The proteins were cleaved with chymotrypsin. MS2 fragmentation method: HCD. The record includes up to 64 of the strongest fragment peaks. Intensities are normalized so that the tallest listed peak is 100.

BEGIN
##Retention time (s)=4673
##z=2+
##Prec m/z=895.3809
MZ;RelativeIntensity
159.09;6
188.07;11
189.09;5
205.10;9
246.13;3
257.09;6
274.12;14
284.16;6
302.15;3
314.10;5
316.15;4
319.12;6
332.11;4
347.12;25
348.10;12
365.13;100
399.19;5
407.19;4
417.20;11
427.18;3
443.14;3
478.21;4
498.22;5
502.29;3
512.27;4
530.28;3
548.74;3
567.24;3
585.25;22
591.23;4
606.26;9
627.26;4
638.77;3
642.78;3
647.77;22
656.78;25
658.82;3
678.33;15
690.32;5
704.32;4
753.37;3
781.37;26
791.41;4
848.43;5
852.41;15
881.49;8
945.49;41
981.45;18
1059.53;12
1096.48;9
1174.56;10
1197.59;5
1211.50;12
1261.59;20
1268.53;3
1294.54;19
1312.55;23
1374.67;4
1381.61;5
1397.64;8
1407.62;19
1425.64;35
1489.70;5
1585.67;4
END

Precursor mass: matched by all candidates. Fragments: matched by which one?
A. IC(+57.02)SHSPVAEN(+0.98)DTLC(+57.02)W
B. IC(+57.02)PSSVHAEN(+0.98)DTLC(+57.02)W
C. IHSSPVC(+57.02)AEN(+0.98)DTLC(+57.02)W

IC(+57.02)SHSPVAEN(+0.98)DTLC(+57.02)W, candidate A. Count of matched b and y ions: 17 for A, 15 for B and 14 for C.

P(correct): 99%
Assigned peaks: 205.10 is y1, 365.13 is y2, 478.21 is y3, 274.12 is b2, 498.22 is b4, 585.25 is b5, 781.37 is b7, 852.41 is b8, 981.45 is b9, 1096.48 is b10, 548.74 is b10 2+, 1211.50 is b11, 606.26 is b11 2+, 1312.55 is b12, 656.78 is b12 2+, 1425.64 is b13, 1585.67 is b14, 347.12 is y2-H2O, 567.24 is b5-H2O, 1294.54 is b12-H2O, 647.77 is b12-H2O 2+, 1407.62 is b13-H2O, 704.32 is b13-H2O 2+, 246.13 is a2, 753.37 is a7, 1397.64 is a13, 284.16 is internal SPV, 314.10 is internal N(+0.98)DT-H2O, 332.11 is internal N(+0.98)DT, 627.26 is internal PVAEN(+0.98)D, 159.09 is immonium W